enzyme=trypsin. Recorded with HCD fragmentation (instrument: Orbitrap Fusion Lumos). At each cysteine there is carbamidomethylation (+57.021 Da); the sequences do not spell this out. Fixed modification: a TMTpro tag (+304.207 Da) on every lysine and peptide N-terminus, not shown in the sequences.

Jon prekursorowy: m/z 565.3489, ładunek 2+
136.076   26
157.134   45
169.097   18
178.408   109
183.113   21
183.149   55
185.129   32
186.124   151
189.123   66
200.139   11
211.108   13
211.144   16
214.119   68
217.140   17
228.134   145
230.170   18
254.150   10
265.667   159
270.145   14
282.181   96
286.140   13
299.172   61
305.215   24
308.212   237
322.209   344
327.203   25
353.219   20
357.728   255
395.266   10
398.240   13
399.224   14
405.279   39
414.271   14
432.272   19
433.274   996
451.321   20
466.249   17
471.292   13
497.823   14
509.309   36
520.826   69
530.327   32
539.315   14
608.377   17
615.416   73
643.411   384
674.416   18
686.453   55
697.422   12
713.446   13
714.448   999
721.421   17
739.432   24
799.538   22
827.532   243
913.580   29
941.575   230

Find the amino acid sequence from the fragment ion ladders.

Precursor at m/z 565.3489 and 2+, hence neutral mass 1128.683 Da.

For the b series, read from the N-terminus and start from a proton (1.007):
b1 433.274: +432.267 = Q with the terminal +304.21
b2 530.327: +97.053 = P
b3 643.411: +113.084 = L/I
b4 714.448: +71.037 = A
b5 827.532: +113.084 = L/I
b6 941.575: +114.043 = N
Interval from the last b ion to the full peptide (MH+ less H2O): 170.10 = possibly A + V, or G + L/I

Sequence with mass gaps: QPLALN[170.10]. Any L could be I.

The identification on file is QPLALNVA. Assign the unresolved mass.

170.10 Da is VA, whose residues add up to 170.106.
The peptide's calculated mass is 1128.683 Da.

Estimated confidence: secure, 99%
Ions assigned: int LA-CO = 157.13 | int PL-CO = 183.15 | int LA = 185.13 | int NV-CO = 186.12 | y(2) = 189.12 | int LN-CO = 200.14 | int PL = 211.14 | int NV = 214.12 | int LN = 228.13 | int PLA = 282.18 | y(3)-NH3 = 286.14 | int ALN = 299.17 | tag ion = 305.22 | int LNV = 327.20 | int PLAL = 395.27 | y(4)-H2O = 398.24 | y(4)-NH3 = 399.22 | a(1) = 405.28 | b(1) = 433.27 | int PLALN = 509.31 | b(2) = 530.33 | int PLALNV = 608.38 | a(3) = 615.42 | b(3) = 643.41 | a(4) = 686.45 | y(7) = 697.42 | b(4) = 714.45 | a(5) = 799.54 | b(5) = 827.53 | a(6) = 913.58 | b(6) = 941.58